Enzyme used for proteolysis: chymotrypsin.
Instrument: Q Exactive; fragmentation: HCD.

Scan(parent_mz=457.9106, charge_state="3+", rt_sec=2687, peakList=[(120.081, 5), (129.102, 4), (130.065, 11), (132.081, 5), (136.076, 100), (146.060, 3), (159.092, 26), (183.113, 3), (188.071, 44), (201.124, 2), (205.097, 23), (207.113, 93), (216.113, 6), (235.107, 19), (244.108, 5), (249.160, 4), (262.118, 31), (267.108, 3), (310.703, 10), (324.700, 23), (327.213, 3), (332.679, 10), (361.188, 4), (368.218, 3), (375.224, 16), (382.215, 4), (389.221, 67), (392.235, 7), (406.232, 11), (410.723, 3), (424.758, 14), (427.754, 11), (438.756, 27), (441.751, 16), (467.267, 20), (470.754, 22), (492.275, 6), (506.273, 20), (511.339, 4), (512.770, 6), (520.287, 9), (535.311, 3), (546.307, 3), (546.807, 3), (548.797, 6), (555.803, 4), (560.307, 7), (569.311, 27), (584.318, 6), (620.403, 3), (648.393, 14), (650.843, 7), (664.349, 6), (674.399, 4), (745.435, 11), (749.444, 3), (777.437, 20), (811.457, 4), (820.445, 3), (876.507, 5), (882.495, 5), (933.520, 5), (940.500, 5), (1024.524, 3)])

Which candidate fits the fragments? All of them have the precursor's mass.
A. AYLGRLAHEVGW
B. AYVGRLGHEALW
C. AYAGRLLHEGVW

Answer: A

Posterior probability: 99%
Assigned peaks: 205.097 y1+ +W | 262.118 y2+ +G | 361.188 y3+ +V | 1024.524 y9+ | 512.770 y9++ | 569.311 y10++ +L | 650.843 y11++ +Y | 235.107 b2+ +AY | 674.399 b6+ | 745.435 b7+ +A | 882.495 b8+ +H | 441.751 b8++ | 506.273 b9++ +E | 555.803 b10++ +V | 584.318 b11++ +G | 244.108 y2-H2O+ | 560.307 y10-H2O++ | 207.113 a2+ | 267.108 int(HE) | 327.213 int(LGR) | 136.076 imm. Y | 159.092 imm. W